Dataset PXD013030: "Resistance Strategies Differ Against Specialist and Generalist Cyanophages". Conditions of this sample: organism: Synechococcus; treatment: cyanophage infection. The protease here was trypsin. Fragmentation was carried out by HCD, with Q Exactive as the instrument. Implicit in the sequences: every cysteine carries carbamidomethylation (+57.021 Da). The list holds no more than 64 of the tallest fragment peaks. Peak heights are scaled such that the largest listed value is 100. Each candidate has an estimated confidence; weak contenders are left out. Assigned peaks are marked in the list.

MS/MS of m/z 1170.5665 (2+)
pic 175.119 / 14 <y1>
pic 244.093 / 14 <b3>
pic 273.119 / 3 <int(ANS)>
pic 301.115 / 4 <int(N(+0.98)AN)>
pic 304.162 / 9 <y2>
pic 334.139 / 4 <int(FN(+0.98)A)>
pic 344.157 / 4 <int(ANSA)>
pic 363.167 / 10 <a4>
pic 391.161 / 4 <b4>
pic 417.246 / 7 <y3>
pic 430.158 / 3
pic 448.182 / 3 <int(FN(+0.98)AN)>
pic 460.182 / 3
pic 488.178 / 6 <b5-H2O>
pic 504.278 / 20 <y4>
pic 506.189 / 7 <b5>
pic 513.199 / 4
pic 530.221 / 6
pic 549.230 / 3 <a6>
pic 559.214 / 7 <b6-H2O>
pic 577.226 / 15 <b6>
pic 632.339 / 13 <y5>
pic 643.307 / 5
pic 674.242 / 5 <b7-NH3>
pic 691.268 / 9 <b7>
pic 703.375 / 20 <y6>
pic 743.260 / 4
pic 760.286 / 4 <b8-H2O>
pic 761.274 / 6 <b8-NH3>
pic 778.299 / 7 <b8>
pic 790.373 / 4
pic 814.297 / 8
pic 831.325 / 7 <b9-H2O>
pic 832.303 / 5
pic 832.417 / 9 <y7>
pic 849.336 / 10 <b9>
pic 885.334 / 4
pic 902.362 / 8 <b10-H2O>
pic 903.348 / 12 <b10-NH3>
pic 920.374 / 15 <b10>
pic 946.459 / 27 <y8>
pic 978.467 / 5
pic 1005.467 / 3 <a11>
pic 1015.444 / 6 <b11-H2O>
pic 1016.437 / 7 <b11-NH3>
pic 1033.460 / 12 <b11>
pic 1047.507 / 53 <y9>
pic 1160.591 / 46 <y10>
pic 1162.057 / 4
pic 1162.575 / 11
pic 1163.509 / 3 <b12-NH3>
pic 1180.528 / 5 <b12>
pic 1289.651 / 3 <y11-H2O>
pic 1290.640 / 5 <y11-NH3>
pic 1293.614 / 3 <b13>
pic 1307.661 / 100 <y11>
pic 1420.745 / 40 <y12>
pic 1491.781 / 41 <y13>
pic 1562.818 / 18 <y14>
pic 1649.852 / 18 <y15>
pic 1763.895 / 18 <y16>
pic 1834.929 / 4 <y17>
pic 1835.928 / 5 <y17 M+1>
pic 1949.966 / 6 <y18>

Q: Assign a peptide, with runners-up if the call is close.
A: AGDFN(+0.98)ANSAAIFLTNEAQSLER
Confidence: almost certain, 99%

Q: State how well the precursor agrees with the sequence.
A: By calculation the m/z is 1170.5588, which means an error of +6.6 ppm.

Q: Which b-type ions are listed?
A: b3, b4, b5, b6, b7, b8, b9, b10, b11, b12 and b13.